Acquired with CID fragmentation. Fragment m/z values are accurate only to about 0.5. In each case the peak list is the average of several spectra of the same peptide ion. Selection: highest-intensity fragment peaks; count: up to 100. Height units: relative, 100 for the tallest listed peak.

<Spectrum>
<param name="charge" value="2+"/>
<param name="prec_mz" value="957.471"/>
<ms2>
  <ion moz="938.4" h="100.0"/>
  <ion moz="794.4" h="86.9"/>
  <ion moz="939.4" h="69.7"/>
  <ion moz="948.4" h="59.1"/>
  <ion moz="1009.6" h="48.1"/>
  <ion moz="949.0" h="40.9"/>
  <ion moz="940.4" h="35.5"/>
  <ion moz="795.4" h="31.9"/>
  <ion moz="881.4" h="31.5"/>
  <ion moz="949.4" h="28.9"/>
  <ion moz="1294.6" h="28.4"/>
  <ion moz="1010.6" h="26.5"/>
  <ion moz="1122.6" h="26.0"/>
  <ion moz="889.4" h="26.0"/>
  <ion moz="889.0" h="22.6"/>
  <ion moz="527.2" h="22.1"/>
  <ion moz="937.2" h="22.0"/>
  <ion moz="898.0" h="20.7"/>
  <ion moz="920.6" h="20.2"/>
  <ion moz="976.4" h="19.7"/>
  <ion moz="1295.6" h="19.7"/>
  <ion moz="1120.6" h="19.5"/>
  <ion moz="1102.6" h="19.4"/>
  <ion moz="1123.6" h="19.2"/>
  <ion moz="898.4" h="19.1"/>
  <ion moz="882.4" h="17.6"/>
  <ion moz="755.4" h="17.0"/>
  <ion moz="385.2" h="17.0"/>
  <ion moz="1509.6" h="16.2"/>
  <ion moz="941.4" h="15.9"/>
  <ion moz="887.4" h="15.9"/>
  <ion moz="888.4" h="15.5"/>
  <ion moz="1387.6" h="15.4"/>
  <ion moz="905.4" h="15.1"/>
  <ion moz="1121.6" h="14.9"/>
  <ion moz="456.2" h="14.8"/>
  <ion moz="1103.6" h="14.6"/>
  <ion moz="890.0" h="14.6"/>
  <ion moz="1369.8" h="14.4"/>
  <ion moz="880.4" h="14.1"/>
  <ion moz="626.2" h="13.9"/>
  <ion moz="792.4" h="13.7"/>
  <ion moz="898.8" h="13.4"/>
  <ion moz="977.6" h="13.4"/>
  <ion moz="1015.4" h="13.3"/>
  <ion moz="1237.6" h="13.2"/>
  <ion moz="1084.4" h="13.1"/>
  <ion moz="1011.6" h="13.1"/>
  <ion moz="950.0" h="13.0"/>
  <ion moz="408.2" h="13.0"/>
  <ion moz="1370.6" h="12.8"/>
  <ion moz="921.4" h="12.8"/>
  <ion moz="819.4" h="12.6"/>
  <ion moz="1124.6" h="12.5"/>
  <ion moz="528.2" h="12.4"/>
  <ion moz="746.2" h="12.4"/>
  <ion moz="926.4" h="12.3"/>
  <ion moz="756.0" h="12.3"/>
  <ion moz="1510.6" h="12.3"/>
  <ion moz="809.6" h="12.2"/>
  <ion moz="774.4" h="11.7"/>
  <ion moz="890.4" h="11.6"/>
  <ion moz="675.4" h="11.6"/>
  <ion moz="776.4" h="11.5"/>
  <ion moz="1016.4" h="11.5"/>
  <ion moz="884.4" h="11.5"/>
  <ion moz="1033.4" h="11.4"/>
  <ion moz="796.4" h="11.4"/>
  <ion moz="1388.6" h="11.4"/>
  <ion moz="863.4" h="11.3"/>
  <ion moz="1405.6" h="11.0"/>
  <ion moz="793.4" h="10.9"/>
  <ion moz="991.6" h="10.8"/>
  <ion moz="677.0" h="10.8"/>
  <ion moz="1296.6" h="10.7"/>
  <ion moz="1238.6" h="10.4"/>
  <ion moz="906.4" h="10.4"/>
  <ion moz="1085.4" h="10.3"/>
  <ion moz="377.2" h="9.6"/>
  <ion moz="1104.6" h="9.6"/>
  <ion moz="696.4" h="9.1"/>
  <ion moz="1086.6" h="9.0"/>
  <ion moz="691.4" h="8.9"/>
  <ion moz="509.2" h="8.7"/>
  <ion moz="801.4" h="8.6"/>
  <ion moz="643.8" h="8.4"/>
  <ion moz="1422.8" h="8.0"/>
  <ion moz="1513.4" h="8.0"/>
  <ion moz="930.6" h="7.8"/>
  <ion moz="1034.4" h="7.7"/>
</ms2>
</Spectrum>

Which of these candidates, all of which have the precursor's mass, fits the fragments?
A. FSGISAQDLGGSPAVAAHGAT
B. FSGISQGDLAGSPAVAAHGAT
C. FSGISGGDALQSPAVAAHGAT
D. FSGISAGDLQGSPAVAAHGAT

Final answer: B, FSGISQGDLAGSPAVAAHGAT. Matched b and y ion counts: 17 for A, 23 for B, 18 for C and 17 for D.

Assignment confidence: almost certain
Labelled peaks: y11 at 938.4 | y9 at 794.4 | y11 13C at 939.4 | parent-H2O²⁺ at 948.4 | y12 at 1009.6 | y9 13C at 795.4 | y10 at 881.4 | y15 at 1294.6 | y12 13C at 1010.6 | y13 at 1122.6 | y6 at 527.2 | b10 at 976.4 | y15 13C at 1295.6 | b12 at 1120.6 | y13 13C at 1123.6 | y10 13C at 882.4 | y17²⁺ at 755.4 | y4 at 385.2 | y17 at 1509.6 | b9-H2O at 887.4 | b15 at 1387.6 | b9 at 905.4 | b12 13C at 1121.6 | y5 at 456.2 | y7 at 626.2 | b8 at 792.4 | b10 13C at 977.6 | b11-H2O at 1015.4 | y14 at 1237.6 | y17 13C at 1510.6 | b8-H2O at 774.4 | y9-H2O at 776.4 | b11 at 1033.4 | b15 13C at 1388.6 | y10-H2O at 863.4 | y16-NH3 at 1405.6 | y14 13C at 1238.6 | b9 13C at 906.4 | a4 at 377.2 | y6-H2O at 509.2 | y16 at 1422.8 | b11 13C at 1034.4